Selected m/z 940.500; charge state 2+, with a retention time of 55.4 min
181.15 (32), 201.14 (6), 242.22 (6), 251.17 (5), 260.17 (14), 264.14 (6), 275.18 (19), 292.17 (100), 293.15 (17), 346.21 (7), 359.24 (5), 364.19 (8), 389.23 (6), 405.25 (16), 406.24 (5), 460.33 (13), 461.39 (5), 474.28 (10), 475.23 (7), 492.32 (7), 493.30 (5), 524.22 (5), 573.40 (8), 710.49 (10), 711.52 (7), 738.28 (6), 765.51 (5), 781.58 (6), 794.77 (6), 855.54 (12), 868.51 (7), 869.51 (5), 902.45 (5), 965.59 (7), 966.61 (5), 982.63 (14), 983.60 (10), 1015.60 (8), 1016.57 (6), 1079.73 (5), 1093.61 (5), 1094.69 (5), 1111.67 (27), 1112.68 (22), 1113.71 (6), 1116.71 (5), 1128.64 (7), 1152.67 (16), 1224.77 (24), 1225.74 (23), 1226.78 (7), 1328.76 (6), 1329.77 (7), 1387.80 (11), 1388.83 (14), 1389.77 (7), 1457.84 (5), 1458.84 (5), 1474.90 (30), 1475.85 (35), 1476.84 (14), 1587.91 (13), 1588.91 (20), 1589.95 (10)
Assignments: y2 (260.17), y3 (359.24), y4 (460.33), y5 (573.40), y6 (710.49), y7 (781.58), y8 (868.51), y9 (982.63), y10 (1111.67), y11 (1224.77), y12 (1387.80), y13 (1474.90), y14 (1587.91), b2 (292.17), b3 (405.25), b4 (492.32), y2-H2O (242.22), y9-NH3 (965.59), y10-H2O (1093.61), y13-NH3 (1457.84), b2-NH3 (275.18), b4-H2O (474.28), b10-NH3 (1152.67), a2 (264.14), b3 iso1 (406.24), y4 iso1 (461.39), y9-NH3 iso1 (966.61), y9 iso1 (983.60), y10 iso1 (1112.68), y13-NH3 iso1 (1458.84)
Peptide: YQISYLENSAHLTVLK isolated at M+1
How sure: 0.75
Other possibilities: YQISYLEN[Deamidated]SAHLTVLK 0.10; another sequence or form 0.15
From protein: Titin (TTN, Q8WZ42); Position in protein: 9126-9141; Species: Homo sapiens; Neutral mass: 1878.985 Da (M+1 peak)

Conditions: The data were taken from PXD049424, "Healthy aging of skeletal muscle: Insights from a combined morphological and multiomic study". Derived from Homo sapiens. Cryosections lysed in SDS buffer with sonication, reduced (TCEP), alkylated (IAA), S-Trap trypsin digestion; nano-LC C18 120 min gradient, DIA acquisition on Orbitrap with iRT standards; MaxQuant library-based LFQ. Sample conditions: material: skeletal muscle biopsy; clinical group: healthy (no neuromuscular disorder); extract: whole tissue protein lysate, tryptic digest. Peptides were produced with trypsin as the protease. The instrument was Orbitrap Fusion Lumos, and the fragmentation method was HCD. Low-resolution MS/MS; allow 0.5 m/z on fragment masses.